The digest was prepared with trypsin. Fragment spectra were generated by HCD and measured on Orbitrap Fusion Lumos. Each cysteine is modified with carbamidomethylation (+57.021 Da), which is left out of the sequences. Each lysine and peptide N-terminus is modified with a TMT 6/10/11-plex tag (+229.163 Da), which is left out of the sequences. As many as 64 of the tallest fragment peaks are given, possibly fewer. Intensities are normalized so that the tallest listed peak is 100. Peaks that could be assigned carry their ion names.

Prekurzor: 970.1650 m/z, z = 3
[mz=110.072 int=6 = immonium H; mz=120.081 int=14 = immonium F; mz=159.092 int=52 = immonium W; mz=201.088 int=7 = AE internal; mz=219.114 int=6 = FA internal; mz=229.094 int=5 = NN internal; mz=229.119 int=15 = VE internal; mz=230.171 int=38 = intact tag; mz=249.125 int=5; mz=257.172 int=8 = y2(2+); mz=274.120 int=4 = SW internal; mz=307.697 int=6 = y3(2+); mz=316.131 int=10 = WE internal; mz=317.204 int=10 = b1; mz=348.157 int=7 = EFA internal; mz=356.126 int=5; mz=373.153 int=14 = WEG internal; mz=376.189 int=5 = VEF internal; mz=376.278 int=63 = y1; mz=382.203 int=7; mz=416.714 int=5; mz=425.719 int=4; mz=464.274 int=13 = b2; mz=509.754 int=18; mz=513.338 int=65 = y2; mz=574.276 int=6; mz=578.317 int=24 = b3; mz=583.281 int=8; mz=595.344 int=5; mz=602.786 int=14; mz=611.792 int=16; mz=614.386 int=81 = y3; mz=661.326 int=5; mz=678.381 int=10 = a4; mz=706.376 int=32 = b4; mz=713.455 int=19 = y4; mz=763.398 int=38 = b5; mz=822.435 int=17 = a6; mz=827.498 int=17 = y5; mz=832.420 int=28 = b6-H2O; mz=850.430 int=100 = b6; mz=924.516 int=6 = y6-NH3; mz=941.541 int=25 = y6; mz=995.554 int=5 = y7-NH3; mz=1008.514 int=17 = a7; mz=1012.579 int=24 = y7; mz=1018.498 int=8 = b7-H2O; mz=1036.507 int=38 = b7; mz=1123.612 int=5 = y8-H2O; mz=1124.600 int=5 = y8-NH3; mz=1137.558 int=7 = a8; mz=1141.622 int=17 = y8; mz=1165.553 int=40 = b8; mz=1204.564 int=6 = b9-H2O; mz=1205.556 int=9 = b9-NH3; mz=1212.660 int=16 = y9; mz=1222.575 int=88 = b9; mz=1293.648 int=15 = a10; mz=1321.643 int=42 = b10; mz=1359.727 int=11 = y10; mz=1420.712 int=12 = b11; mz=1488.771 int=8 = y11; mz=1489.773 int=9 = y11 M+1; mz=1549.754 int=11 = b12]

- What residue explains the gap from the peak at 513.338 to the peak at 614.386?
  It works out to 101.048, which fits threonine (T) (residue mass 101.048).

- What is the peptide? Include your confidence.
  {"SFNQGSWEGVVEFAEANNVTHK": "99%"}

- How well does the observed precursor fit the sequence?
  The calculated m/z comes out at 970.1592, for an error of +6.0 ppm.

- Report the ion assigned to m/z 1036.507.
  m/z 1036.507 is due to b7, that is, the first 7 residues (SFNQGSW), charge 1+.

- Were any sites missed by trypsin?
  None present.